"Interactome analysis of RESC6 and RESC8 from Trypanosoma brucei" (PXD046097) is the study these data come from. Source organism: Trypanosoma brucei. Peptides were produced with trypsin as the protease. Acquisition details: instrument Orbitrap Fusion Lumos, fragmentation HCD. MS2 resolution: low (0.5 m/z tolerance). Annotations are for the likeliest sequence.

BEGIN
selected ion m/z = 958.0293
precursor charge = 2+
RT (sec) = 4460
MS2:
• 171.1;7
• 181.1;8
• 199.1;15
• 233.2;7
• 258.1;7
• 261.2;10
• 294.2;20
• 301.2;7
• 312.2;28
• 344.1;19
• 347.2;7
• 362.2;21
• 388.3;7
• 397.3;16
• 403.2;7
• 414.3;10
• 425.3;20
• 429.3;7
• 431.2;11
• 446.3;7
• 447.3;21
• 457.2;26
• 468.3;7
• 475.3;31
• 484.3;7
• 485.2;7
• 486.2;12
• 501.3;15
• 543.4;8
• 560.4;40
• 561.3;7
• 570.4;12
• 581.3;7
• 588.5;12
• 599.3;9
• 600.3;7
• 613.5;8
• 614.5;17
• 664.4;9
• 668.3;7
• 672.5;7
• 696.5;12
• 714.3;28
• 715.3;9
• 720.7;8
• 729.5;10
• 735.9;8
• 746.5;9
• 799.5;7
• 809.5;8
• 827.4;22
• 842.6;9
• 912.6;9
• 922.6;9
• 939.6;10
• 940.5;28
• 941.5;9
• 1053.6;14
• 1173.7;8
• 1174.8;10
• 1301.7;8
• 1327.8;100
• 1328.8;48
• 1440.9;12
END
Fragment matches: 388.3 y3 +LQK; 501.3 y4 +L; 614.5 y5 +L; 729.5 y6 +D; 842.6 y7 +L; 1327.8 y12; 664.4 y12++; 1440.9 y13 +I; 261.2 b2 +YP; 362.2 b3 +T; 475.3 b4 +L; 588.5 b5 +I; 1301.7 b12; 258.1 y2-NH3; 484.3 y4-NH3; 939.6 y8-H2O; 344.1 b3-H2O; 457.2 b4-H2O; 570.4 b5-H2O; 668.3 b6-NH3; 233.2 a2; 447.3 a4; 560.4 a5; 940.5 b9-H2O or y8-NH3; 1328.8 y12 isotope
Best match: YPTLIPEGSDLDLLLQK
Probability correct: 99%
Modified residues: none | Elemental formula: C88H143N19O28 | Mass error: +4.7 ppm | Share of listed intensity explained: 54% | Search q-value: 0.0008 | From protein: 3-beta hydroxysteroid dehydrogenase/isomerase domain-containing protein (Tb10.05.0070, Q388N6) | Organism: Trypanosoma brucei | Residues whose order the peaks leave open: Y1-P2, P6-D10, L15-K17